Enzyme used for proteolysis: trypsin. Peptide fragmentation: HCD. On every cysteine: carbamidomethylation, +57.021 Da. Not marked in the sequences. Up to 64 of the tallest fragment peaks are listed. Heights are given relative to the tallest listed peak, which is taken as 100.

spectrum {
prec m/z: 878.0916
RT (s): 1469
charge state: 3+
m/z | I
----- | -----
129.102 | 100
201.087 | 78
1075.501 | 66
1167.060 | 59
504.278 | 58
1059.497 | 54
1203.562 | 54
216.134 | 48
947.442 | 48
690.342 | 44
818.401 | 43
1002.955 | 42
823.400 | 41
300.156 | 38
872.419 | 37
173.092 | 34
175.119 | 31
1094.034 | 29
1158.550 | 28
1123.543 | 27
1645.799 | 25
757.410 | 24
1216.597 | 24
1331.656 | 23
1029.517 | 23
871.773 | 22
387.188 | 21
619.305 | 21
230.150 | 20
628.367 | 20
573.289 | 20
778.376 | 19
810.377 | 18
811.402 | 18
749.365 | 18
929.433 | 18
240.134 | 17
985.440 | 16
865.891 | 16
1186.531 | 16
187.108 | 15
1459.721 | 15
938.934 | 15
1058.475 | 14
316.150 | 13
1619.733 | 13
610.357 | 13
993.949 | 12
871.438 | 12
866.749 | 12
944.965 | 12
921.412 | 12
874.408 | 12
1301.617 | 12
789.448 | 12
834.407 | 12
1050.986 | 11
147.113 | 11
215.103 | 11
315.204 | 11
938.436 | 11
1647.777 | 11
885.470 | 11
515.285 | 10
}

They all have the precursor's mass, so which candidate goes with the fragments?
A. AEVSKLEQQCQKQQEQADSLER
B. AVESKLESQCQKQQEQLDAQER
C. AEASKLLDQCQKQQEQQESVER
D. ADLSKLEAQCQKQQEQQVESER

A. For the b and y ions, the match counts are 27 for A, 11 for B, 4 for C and 12 for D.

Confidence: very high
Peak annotations: b2 201.087, y9 1075.501, y19^2+ 1167.060, y4 504.278, y17^2+ 1059.497, y10 1203.562, internal SK 216.134, y8 947.442, y6 690.342, y7 818.401, y16^2+ 1002.955, b3 300.156, parent-NH3^3+ 872.419, a2 173.092, y1 175.119, y19-NH3^2+ 1158.550, y18^2+ 1123.543, b7 757.410, y20^2+ 1216.597, y11 1331.656, b4 387.188, y5 619.305, b6 628.367, y19^3+ 778.376, y13^2+ 810.377, y20^3+ 811.402, y8-H2O 929.433, y14-NH3^2+ 865.891, y10-NH3 1186.531, internal VS 187.108, y12 1459.721, y15^2+ 13C 938.934, y9-NH3 1058.475, internal EVS 316.150, y13 1619.733, b6-H2O 610.357, y16-H2O^2+ 993.949, y14^2+ 874.408, b11 1301.617, b14-H2O^2+ 834.407, y17-NH3^2+ 1050.986, internal VSK 315.204, y15^2+ 938.436, b8 885.470, b5 515.285